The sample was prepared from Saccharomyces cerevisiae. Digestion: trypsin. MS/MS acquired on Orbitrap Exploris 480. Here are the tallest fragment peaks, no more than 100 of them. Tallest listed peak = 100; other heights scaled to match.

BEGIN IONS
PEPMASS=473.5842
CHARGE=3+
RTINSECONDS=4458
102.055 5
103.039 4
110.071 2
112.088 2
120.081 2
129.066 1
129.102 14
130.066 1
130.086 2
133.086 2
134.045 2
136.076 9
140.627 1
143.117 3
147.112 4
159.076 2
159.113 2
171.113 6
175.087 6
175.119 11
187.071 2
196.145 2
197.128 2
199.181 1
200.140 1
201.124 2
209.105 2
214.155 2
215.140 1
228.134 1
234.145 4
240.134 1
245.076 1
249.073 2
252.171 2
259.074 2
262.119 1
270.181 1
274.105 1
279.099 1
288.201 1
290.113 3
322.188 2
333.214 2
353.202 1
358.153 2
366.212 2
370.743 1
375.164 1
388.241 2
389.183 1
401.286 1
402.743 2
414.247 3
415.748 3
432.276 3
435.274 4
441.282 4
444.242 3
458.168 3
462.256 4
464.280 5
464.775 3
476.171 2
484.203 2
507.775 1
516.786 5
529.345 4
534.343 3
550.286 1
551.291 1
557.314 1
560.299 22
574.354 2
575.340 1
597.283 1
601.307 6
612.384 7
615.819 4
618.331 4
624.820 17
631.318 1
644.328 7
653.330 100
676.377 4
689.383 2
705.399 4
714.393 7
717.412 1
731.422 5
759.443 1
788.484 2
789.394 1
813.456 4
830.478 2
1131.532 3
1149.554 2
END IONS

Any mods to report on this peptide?
Yes, it bears oxidation on W5.

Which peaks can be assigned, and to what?
175.119 (y1+) | 388.241 (y3+) | 618.331 (y5+) | 731.422 (y6+) | 366.212 (y6++) | 830.478 (y7+) | 415.748 (y7++) | 516.786 (y8++) | 560.299 (y9++) | 624.820 (y10++) | 653.330 (y11++) | 171.113 (b2+) | 601.307 (y5-NH3+) | 714.393 (y6-NH3+) | 813.456 (y7-NH3+) | 507.775 (y8-H2O++) | 551.291 (y9-H2O++) | 615.819 (y10-H2O++) | 644.328 (y11-H2O++) | 143.117 (a2+) | 159.076 (internal GE-CO) | 187.071 (internal GE) | 197.128 (internal IT-H2O) | 215.140 (internal IT) | 262.119 (internal SW[+15.9949]-CO) | 274.105 (internal GES) | 290.113 (internal SW[+15.9949]) | 389.183 (internal SW[+15.9949]V) | 102.055 (E immonium) | 112.088 (R-NH3 immonium)

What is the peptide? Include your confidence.
1) IGESW[+15.9949]VITEGRR [very likely]

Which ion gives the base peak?
Assignment for m/z 653.330: y11++, i.e. the last 11 residues (GESWVITEGRR), charge 2+.

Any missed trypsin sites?
No cut occurred after R11, so the count is 1.

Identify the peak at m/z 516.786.
The ion at m/z 516.786 is y8++, corresponding to the last 8 residues (WVITEGRR), charge 2+.

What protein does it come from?
Cytochrome c oxidase subunit 26, mitochondrial (COX26, Q2V2P9), residues 24 to 35.